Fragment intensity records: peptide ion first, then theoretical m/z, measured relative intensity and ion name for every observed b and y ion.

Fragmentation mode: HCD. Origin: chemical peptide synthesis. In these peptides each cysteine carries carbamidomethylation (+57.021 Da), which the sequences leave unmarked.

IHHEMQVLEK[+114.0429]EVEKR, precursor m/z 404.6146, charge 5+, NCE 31
173.089/60 "b4+++"
175.119/340 "y1"
251.150/110 "b2"
259.130/90 "b4++"
266.166/50 "y4++"
303.214/539 "y2"
324.650/100 "b5++"
388.209/190 "b3"
388.679/999 "b6++"
415.238/30 "y9+++"
432.257/420 "y3"
438.213/330 "b7++"
451.756/270 "y6++"
516.278/330 "y7++"
517.252/310 "b4"
531.325/430 "y4"
572.820/260 "y8++"
648.292/350 "b5"
660.367/739 "y5"
776.351/539 "b6"
875.419/80 "b7"
902.505/60 "y6"

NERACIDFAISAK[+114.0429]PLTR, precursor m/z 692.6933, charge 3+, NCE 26
175.119/60 "y1"
276.167/20 "y2"
364.724/120 "y5++"
400.243/70 "y6++"
430.190/120 "b7++"
443.759/270 "y7++"
486.303/699 "y4"
500.301/190 "y8++"
503.724/220 "b8++"
535.819/30 "y9++"
539.243/330 "b9++"
595.785/50 "b10++"
609.354/50 "y10++"
631.262/40 "b5"
639.301/90 "b11++"
728.441/300 "y5"
744.346/40 "b6"
795.888/130 "b13++"
799.478/330 "y6"
859.373/300 "b7"
886.510/999 "y7"
999.595/260 "y8"
1006.441/150 "b8"
1070.632/60 "y9"
1077.478/699 "b9"
1190.562/240 "b10"
1277.594/60 "b11"
1348.631/40 "b12"

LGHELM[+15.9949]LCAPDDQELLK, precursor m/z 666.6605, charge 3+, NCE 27
147.113/50 "y1"
260.197/20 "y2"
308.172/10 "b3"
349.171/70 "b6++"
373.281/20 "y3"
405.713/70 "b7++"
437.214/20 "b4"
479.248/689 "y8++"
485.728/110 "b8++"
502.324/20 "y4"
514.767/80 "y9++"
521.246/40 "b9++"
550.298/30 "b5"
594.782/10 "y10++"
630.382/40 "y5"
697.334/170 "b6"
745.409/70 "y6"
810.418/160 "b7"
860.436/110 "y7"
957.489/999 "y8"
970.448/80 "b8"
1028.526/220 "y9"
1041.486/150 "b9"
1188.557/50 "y10"

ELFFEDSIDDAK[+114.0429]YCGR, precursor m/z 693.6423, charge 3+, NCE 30
175.119/150 "y1"
232.140/210 "y2"
243.134/549 "b2"
278.121/40 "y4++"
390.202/140 "b3"
392.171/390 "y3"
399.190/240 "y5++"
434.708/70 "y6++"
492.222/50 "y7++"
549.735/180 "y8++"
555.234/999 "y4"
606.277/80 "y9++"
649.793/150 "y10++"
707.307/450 "y11++"
771.828/380 "y12++"
797.372/430 "y5"
845.362/490 "y13++"
868.409/400 "y6"
918.896/190 "y14++"
983.436/350 "y7"
1098.463/989 "y8"
1211.547/160 "y9"
1298.579/140 "y10"
1413.606/120 "y11"
1542.649/50 "y12"

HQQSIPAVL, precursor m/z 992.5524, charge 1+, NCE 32
231.170/40 "y2"
266.125/919 "b2"
394.183/400 "b3"
399.260/280 "y4"
481.215/666 "b4"
512.344/40 "y5"
594.299/999 "b5"
691.352/40 "b6"
762.389/133 "b7"
861.458/186 "b8"

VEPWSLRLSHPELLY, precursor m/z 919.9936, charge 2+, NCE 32
182.081/40 "y1"
229.118/370 "b2"
295.165/80 "y2"
326.171/40 "b3"
408.249/40 "y3"
512.250/10 "b4"
537.292/10 "y4"
599.282/10 "b5"
603.325/340 "b10++"
634.345/440 "y5"
651.851/50 "b11++"
716.373/999 "b12++"
757.412/10 "y12++"
771.404/60 "y6"
772.915/599 "b13++"
805.938/340 "y13++"
829.457/180 "b14++"
858.436/20 "y7"
868.468/60 "b7"
870.459/30 "y14++"
971.520/10 "y8"
981.552/30 "b8"
1068.584/120 "b9"
1127.621/30 "y9"
1205.643/709 "b10"
1240.705/20 "y10"
1327.737/60 "y11"
1431.738/20 "b12"
1513.816/30 "y12"
1610.869/80 "y13"

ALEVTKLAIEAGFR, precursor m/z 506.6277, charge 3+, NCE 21
185.128/240 "b2"
290.148/10 "y5++"
314.171/80 "b3"
346.690/40 "y6++"
379.209/80 "y3"
413.239/20 "b4"
413.755/20 "b8++"
450.246/120 "y4"
502.798/40 "y9++"
514.287/10 "b5"
534.819/30 "b10++"
553.322/160 "y10++"
579.289/160 "y5"
602.856/310 "y11++"
642.382/10 "b6"
667.377/999 "y12++"
692.373/50 "y6"
723.919/20 "y13++"
755.466/40 "b7"
763.410/40 "y7"
826.503/90 "b8"
876.494/30 "y8"
939.587/20 "b9"

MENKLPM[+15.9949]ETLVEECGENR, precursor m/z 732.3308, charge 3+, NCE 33
175.119/230 "y1"
261.090/250 "b2"
289.162/180 "y2"
375.133/80 "b3"
418.204/50 "y3"
475.226/220 "y4"
503.228/100 "b4"
545.749/100 "b9++"
602.291/50 "b10++"
616.312/330 "b5"
635.257/410 "y5"
764.299/599 "y6"
790.340/90 "y13++"
860.400/80 "b7"
893.342/999 "y7"
992.410/799 "y8"
1090.491/60 "b9"
1105.494/320 "y9"
1203.575/80 "b10"
1206.542/90 "y10"
1335.584/50 "y11"

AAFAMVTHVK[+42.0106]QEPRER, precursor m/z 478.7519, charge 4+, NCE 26
143.081/180 "b2"
175.119/20 "y1"
279.161/100 "y4++"
290.150/80 "b3"
407.555/60 "y9+++"
441.237/140 "y10+++"
474.260/180 "y11+++"
492.765/60 "y7++"
517.940/649 "y12+++"
541.619/999 "y13+++"
542.299/310 "y8++"
557.315/10 "y4"
590.642/949 "y14+++"
610.828/180 "y9++"
614.321/130 "y15+++"
661.352/480 "y10++"
710.886/270 "y11++"
776.407/260 "y12++"
811.925/120 "y13++"

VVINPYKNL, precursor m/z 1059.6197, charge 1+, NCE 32
199.144/280 "b2"
312.228/110 "b3"
374.240/390 "y3"
426.271/200 "b4"
523.324/90 "b5"
537.303/70 "y4"
634.356/999 "y5"
686.387/60 "b6"
748.399/210 "y6"
814.482/100 "b7"
861.483/100 "y7"
928.525/170 "b8"

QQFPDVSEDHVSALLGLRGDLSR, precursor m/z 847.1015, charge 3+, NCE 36
175.119/350 "y1"
257.124/370 "b2"
375.235/480 "y3"
404.193/280 "b3"
501.246/200 "b4"
547.283/160 "y5"
616.273/120 "b5"
629.367/140 "y12++"
678.902/140 "y13++"
747.431/999 "y14++"
804.944/170 "y15++"
816.469/200 "y7"
869.466/150 "y16++"
873.490/140 "y8"
912.982/579 "y17++"
962.516/460 "y18++"
986.574/380 "y9"
997.010/250 "b18++"
1020.029/220 "y19++"
1068.556/889 "y20++"
1099.658/410 "y10"
1142.090/150 "y21++"
1170.695/130 "y11"
1257.727/80 "y12"
1493.855/170 "y14"